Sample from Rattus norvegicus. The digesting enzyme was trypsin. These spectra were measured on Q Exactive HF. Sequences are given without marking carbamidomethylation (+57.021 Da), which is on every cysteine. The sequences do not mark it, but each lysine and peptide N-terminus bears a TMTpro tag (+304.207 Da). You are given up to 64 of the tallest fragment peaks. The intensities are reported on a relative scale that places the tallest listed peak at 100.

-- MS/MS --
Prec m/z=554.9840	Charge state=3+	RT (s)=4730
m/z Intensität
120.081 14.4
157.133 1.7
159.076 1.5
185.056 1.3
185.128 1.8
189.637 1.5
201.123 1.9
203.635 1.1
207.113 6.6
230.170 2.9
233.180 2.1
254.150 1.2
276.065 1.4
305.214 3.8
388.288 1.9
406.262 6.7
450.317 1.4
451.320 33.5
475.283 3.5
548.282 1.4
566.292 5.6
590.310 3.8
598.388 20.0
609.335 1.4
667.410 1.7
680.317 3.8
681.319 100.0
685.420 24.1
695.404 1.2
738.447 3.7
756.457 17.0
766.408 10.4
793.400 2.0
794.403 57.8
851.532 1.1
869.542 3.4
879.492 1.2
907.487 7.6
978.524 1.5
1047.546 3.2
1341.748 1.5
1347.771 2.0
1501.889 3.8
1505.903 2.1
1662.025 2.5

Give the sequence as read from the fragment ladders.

Precursor (3+) at m/z 554.9840: neutral mass 1661.930 Da.

From a start of water plus a proton (19.018), the y ions read from the C-terminal end:
y1 451.320: +432.302 = K(+304.21)
y2 598.388: +147.068 = F
y3 685.420: +87.032 = S
y4 756.457: +71.037 = A
y5 869.542: +113.085 = L/I
How far from the last y ion to MH+? 793.40 = a stretch of undetermined residues

The b series is read from the N-terminus and starts from a proton (1.007):
b1 406.262: +405.255 = T with the terminal +304.21
b2 566.292: +160.030 = C(+57.02)
b3 681.319: +115.027 = D
b4 794.403: +113.084 = L/I
b5 907.487: +113.084 = L/I
b6 978.524: +71.037 = A
The last b ion falls 666.40 short of MH+ minus water, which corresponds to a stretch of undetermined residues

Assigned peptide TCDILASFK, theoretical mass 1661.931 Da. Telling L from I takes more than these masses.

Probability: 99%
Assigned peaks: 120.081 imm(F), 157.133 int. LA-CO, 159.076 int. AS, 185.128 int. LA, 276.065 int. CD, 305.214 cleaved tag, 406.262 b1, 451.320 y1, 548.282 b2-H2O, 566.292 b2, 598.388 y2, 667.410 y3-H2O, 681.319 b3, 685.420 y3, 738.447 y4-H2O, 756.457 y4, 766.408 a4, 794.403 b4, 851.532 y5-H2O, 869.542 y5, 879.492 a5, 907.487 b5, 978.524 b6, 1047.546 b7-H2O